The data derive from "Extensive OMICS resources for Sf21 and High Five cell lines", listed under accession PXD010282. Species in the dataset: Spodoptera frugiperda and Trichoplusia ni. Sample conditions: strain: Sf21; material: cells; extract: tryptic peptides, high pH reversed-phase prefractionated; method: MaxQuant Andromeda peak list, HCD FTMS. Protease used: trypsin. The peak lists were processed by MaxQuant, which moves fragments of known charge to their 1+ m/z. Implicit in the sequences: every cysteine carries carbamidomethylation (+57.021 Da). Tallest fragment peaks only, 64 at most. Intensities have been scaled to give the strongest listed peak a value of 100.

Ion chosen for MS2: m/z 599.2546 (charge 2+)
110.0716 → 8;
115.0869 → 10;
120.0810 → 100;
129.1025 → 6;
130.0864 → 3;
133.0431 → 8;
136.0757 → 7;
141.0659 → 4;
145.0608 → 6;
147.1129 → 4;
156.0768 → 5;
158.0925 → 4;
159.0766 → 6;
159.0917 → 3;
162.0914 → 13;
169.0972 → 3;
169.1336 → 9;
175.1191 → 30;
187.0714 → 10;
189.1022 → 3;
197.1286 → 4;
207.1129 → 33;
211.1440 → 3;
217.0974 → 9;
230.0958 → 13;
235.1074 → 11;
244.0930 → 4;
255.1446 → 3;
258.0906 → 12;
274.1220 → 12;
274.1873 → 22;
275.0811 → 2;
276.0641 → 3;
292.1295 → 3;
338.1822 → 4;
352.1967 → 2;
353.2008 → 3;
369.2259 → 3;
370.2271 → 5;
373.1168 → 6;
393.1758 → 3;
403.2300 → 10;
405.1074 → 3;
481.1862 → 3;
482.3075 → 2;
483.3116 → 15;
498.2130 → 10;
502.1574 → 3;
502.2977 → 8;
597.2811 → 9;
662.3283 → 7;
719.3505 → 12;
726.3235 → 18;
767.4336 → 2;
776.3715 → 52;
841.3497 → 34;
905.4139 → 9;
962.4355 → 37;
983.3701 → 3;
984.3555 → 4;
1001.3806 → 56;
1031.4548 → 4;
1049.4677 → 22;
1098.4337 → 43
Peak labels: {"y1": 175.1191, "y2": 338.1822, "y3": 498.2130, "y4": 597.2811, "y5": 726.3235, "y6": 841.3497, "y7": 1001.3806, "y8": 1098.4337, "b2": 197.1286, "y1-NH3": 158.0925, "y3-NH3": 481.1862, "y7-H2O": 983.3701, "y7-NH3": 984.3555, "a2": 169.1336, "int PCD": 373.1168, "int CDE": 405.1074, "int PCDE": 502.1574, "imm. C(cam)": 133.0431, "imm. Y": 136.0757}
Interpretation: VPCDEVCYR
How sure: 99%
Not ruled out: none found
Modified residues: only the fixed ones; Chemical formula: C49H76N14O17S2; Precursor mass error: -0.7 ppm; Cleavages seen: 8 of 8; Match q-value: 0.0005; Order taken from the database: none